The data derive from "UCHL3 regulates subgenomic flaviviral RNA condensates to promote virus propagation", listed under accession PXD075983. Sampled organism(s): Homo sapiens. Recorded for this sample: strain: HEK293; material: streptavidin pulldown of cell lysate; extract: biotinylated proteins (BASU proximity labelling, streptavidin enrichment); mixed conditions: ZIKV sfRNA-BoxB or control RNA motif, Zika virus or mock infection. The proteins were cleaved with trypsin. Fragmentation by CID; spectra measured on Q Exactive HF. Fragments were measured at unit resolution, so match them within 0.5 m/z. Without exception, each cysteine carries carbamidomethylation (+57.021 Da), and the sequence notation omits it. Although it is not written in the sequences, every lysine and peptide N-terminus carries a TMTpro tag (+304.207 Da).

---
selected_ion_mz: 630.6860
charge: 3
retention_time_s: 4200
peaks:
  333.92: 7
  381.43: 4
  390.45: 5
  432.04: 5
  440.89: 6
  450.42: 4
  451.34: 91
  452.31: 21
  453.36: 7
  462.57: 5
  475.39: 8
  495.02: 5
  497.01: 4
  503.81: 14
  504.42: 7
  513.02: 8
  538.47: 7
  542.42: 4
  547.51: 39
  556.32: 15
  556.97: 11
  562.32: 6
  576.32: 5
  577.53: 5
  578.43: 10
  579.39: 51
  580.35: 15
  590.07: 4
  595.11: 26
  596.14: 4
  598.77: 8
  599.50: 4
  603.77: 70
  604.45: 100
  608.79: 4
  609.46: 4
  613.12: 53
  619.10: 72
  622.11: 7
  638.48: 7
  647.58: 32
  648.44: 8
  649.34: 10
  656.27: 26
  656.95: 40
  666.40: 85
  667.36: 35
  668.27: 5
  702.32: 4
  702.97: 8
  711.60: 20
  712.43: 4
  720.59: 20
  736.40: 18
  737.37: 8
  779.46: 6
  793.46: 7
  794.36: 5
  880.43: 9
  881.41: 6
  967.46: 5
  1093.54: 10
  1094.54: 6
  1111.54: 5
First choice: SSSGLGSSGSLSQK
Confidence in the match: near certain, 99%
PTMs: only the fixed ones
Bonds covered: 9 of 13
Order not shown by the fragments: S1-L5
Peak identities: 451.34 y(1); 579.39 y(2); 666.40 y(3); 779.46 y(4); 736.40 b(5); 793.46 b(6); 880.43 b(7); 440.89 b(7)^2+; 967.46 b(8); 513.02 b(9)^2+; 1111.54 b(10); 556.32 b(10)^2+; 613.12 b(11)^2+; 656.27 b(12)^2+; 720.59 b(13)^2+; 562.32 y(2)-NH3; 649.34 y(3)-NH3; 475.39 b(8)-H2O^2+; 503.81 b(9)-H2O^2+; 1093.54 b(10)-H2O; 547.51 b(10)-H2O^2+; 603.77 b(11)-H2O^2+; 647.58 b(12)-H2O^2+; 711.60 b(13)-H2O^2+; 452.31 y(1) M+1; 580.35 y(2) M+1; 667.36 y(3) M+1; 737.37 b(5) M+1; 881.41 b(7) M+1; 1094.54 b(10)-H2O M+1